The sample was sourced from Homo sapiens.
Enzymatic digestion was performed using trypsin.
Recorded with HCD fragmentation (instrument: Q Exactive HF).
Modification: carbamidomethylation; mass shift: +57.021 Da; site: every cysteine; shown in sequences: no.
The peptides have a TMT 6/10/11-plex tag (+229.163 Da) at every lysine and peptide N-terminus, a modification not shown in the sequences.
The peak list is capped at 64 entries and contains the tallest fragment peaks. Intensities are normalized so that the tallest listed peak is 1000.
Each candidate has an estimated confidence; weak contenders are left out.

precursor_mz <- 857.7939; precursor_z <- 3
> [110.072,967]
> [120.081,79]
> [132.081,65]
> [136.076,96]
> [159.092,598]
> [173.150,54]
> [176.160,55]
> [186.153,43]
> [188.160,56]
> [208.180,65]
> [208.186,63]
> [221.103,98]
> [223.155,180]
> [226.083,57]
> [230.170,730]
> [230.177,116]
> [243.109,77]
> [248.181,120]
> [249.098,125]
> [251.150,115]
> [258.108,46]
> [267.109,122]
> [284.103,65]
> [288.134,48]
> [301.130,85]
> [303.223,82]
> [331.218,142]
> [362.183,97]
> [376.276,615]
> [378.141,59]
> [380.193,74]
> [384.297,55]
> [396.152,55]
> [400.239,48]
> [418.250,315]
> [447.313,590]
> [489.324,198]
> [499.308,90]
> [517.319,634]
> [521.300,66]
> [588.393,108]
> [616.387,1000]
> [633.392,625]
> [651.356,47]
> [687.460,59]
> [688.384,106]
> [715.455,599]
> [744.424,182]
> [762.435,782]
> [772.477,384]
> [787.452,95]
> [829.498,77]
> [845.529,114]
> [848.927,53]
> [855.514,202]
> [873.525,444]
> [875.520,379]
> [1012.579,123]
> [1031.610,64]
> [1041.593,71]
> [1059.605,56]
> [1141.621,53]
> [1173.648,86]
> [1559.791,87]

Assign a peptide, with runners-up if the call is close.
TSVVVGTWNQEEHIEWAK
Match confidence: 99%
Not ruled out: none found

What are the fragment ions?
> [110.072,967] immonium H
> [120.081,79] ?
> [132.081,65] ?
> [136.076,96] ?
> [159.092,598] immonium W
> [173.150,54] ?
> [176.160,55] ?
> [186.153,43] ?
> [188.160,56] ?
> [208.180,65] ?
> [208.186,63] ?
> [221.103,98] ?
> [223.155,180] HI-CO internal
> [226.083,57] ?
> [230.170,730] whole tag
> [230.177,116] ?
> [243.109,77] NQ internal
> [248.181,120] ?
> [249.098,125] EH-H2O internal
> [251.150,115] HI internal
> [258.108,46] QE internal
> [267.109,122] EH internal
> [284.103,65] ?
> [288.134,48] TW internal
> [301.130,85] WN internal
> [303.223,82] a(1)
> [331.218,142] b(1)
> [362.183,97] EHI-H2O internal
> [376.276,615] y(1)
> [378.141,59] EEH-H2O internal
> [380.193,74] EHI internal
> [384.297,55] ?
> [396.152,55] EEH internal
> [400.239,48] b(2)-H2O
> [418.250,315] b(2)
> [447.313,590] y(2)
> [489.324,198] a(3)
> [499.308,90] b(3)-H2O
> [517.319,634] b(3)
> [521.300,66] ?
> [588.393,108] a(4)
> [616.387,1000] b(4)
> [633.392,625] y(3)
> [651.356,47] ?
> [687.460,59] a(5)
> [688.384,106] ?
> [715.455,599] b(5)
> [744.424,182] y(4)-H2O
> [762.435,782] y(4)
> [772.477,384] b(6)
> [787.452,95] ?
> [829.498,77] ?
> [845.529,114] a(7)
> [848.927,53] b(13)^2
> [855.514,202] b(7)-H2O
> [873.525,444] b(7)
> [875.520,379] y(5)
> [1012.579,123] y(6)
> [1031.610,64] a(8)
> [1041.593,71] b(8)-H2O
> [1059.605,56] b(8)
> [1141.621,53] y(7)
> [1173.648,86] b(9)
> [1559.791,87] b(12)

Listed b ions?
b1, b2, b3, b4, b5, b6, b7, b8, b9, b12 and b13.

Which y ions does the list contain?
y1, y2, y3, y4, y5, y6 and y7.